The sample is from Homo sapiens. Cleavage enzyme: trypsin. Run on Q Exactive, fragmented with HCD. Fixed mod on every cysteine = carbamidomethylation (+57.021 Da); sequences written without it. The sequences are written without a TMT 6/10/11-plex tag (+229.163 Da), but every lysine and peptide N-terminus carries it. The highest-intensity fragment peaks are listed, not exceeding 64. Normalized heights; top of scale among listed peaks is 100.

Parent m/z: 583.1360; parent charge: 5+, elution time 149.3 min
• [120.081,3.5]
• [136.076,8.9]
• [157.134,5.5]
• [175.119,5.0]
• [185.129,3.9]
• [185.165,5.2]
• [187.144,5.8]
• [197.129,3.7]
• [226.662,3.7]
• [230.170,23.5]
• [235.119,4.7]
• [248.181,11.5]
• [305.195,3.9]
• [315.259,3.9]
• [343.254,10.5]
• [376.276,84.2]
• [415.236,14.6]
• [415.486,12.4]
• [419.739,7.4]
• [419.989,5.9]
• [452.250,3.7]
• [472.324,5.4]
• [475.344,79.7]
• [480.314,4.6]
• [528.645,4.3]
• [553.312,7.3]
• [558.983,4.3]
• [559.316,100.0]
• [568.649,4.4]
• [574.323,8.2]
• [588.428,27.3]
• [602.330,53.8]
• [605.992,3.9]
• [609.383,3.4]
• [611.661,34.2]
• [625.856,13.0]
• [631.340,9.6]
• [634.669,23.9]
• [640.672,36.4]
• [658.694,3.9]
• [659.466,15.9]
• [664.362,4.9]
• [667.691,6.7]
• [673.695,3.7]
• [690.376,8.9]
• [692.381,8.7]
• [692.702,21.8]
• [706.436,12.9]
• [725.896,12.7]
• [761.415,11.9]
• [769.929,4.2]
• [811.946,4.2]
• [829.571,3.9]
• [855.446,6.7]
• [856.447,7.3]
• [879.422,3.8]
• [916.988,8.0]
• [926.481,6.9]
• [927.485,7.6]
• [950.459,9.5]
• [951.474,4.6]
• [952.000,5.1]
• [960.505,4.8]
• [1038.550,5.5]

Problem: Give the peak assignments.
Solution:
230.170	cleaved tag
315.259	a1
343.254	b1
376.276	y1
475.344	y2
480.314	b2
588.428	y3
625.856	b9 2+
659.466	y4
690.376	b10 2+
725.896	b11 2+
761.415	b12 2+
829.571	y6

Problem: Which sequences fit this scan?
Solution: {"LHTIVRGEDEAAM[Oxidation]VESVGLALVK": "90%"}

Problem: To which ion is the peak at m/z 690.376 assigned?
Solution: m/z 690.376 is due to b10 2+, that is, the first 10 residues (LHTIVRGEDE), charge 2+.

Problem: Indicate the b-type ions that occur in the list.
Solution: b1, b2, b9, b10, b11 and b12.

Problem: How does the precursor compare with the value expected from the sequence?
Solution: The calculated m/z is 583.1324, so the error is +6.2 ppm.